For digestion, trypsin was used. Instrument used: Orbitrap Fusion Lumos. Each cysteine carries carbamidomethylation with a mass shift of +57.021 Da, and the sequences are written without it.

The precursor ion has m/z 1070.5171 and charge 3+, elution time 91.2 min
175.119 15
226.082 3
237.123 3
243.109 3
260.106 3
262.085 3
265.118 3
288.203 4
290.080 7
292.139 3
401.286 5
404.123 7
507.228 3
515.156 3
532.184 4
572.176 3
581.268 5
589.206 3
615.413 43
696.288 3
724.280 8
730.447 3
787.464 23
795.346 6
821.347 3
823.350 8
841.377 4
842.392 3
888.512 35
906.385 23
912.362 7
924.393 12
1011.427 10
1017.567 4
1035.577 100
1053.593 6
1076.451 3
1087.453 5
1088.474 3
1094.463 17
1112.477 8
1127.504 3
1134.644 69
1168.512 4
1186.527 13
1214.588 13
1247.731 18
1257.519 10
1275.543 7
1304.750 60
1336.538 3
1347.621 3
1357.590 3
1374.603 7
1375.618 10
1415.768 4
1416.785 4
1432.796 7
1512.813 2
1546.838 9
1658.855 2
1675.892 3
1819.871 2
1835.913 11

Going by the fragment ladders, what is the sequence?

A neutral mass of 3208.529 Da follows from the precursor at m/z 1070.5171 with charge 3+.

y ladder, read from the C-terminal end, beginning with water plus a proton (19.018):
y1 175.119: +156.101 = R
y2 288.203: +113.084 = L/I
y3 401.286: +113.083 = L/I
y5 615.413: +214.127 = a gap consistent with L/I + T
y6 730.447: +115.034 = D
y7 787.464: +57.017 = G
y8 888.512: +101.048 = T
y9 1035.577: +147.065 = F
y10 1134.644: +99.067 = V
y11 1247.731: +113.087 = L/I
y12 1304.750: +57.019 = G
y13 1432.796: +128.046 = Q
y14 1546.838: +114.042 = N
y15 1675.892: +129.054 = E
y16 1835.913: +160.021 = C(+57.02)
The last y ion falls 1373.62 short of MH+, which corresponds to a gap, not read here

b-ion series, N-terminus onward, starting at 1.007 (a proton):
b(n) 581.268: +580.261 = a gap, not read here
b(n) 912.362: +331.094 = a gap, not read here
b(n) 1011.427: +99.065 = V
b(n) 1112.477: +101.050 = T
b(n) 1275.543: +163.066 = Y
b(n) 1374.603: +99.060 = V

Result: [gap 580.261][gap 331.094]VTYVCENQGLVFTGD[gap 214.127]LLR, incomplete where a mass is shown. L is written for L/I.

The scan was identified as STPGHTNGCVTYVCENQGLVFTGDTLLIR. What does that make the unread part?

Gap 580.261 -> STPGHT (580.261)
Gap 331.094 -> NGC(cam) (331.095)
Gap 214.127 -> TL (214.132)
Whole peptide: calculated 3208.528 Da, measured 3208.529.

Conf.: 99%
Peak identities:
175.12 y1
237.12 internal TY-CO
243.11 internal NQ
260.11 internal CV
262.09 internal CE-CO
265.12 internal TY
288.20 y2
290.08 internal CE
292.14 internal PGH
401.29 y3
404.12 internal CEN
507.23 internal PGHTN
581.27 b6
615.41 y5
730.45 y6
787.46 y7
823.35 b15-H2O^2
888.51 y8
912.36 b9
1011.43 b10
1017.57 y9-H2O
1035.58 y9
1094.46 b11-H2O
1112.48 b11
1134.64 y10
1247.73 y11
1257.52 b12-H2O
1275.54 b12
1304.75 y12
1357.59 b13-NH3
1374.60 b13
1375.62 b13 M+1
1415.77 y13-NH3
1432.80 y13
1546.84 y14
1658.86 y15-NH3
1675.89 y15
1835.91 y16